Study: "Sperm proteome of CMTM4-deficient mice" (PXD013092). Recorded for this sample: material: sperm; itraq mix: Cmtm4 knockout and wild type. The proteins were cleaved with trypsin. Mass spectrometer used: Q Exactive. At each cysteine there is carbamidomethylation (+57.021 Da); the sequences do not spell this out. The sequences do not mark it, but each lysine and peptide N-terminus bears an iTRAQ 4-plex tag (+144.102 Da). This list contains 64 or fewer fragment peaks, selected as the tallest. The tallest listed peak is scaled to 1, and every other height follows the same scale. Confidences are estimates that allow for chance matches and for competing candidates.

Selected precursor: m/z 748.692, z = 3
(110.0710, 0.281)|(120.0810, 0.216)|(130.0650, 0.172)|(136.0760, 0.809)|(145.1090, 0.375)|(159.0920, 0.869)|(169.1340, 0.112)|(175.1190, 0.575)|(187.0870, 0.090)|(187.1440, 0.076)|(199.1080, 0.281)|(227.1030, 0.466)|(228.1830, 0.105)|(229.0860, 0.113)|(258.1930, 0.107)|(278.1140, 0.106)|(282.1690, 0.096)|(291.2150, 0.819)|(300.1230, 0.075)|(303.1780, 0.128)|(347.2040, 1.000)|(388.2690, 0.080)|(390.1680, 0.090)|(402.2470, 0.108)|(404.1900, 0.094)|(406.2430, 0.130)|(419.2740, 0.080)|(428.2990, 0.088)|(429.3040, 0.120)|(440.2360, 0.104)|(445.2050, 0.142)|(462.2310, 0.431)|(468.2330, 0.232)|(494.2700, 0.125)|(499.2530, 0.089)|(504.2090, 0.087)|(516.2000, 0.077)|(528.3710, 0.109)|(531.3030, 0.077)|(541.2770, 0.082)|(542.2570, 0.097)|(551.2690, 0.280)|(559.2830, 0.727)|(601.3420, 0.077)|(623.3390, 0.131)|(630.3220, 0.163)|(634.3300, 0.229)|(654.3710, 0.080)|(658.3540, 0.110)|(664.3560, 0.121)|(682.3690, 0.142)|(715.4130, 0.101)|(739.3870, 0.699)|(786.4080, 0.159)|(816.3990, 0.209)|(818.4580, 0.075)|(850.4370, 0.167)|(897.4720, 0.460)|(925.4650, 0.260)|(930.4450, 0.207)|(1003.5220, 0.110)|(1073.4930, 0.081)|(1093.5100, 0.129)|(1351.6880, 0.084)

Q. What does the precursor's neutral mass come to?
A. 2243.054 Da, where the mass equals 3 times (m/z − 1.00728).

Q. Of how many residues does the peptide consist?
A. Number of residues: 18.

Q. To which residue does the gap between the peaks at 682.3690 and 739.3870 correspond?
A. Observed difference: 57.0180. Matching residue: glycine (G). Residue mass: 57.0215.

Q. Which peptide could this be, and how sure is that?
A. HGETLGWPEYNWAPN[Deamidated]TAR
Probability correct: 98%

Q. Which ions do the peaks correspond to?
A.
110.0710: Imm-H
136.0760: Imm-Y
145.1090: tag ion
159.0920: Imm-W
175.1190: y1
199.1080: PE-28 internal
227.1030: PE internal
278.1140: YN internal
282.1690: b1
347.2040: y3
390.1680: PEY internal
440.2360: a3
445.2050: y4-17
462.2310: y4
468.2330: b3
504.2090: PEYN internal
541.2770: y5-18
542.2570: y5-17
551.2690: b4-18
559.2830: y5
630.3220: y6
654.3710: a5
664.3560: b5-18
682.3690: b5
739.3870: b6
816.3990: y7
897.4720: a7
925.4650: b7
930.4450: y8
1093.5100: y9

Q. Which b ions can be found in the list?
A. b1, b3, b5, b6 and b7.

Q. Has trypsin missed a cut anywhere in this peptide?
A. No site was missed.

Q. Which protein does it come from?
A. Angiotensin-converting enzyme (Ace, P09470), residues 1220 to 1237.

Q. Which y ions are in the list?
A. y1, y3, y4, y5, y6, y7, y8 and y9.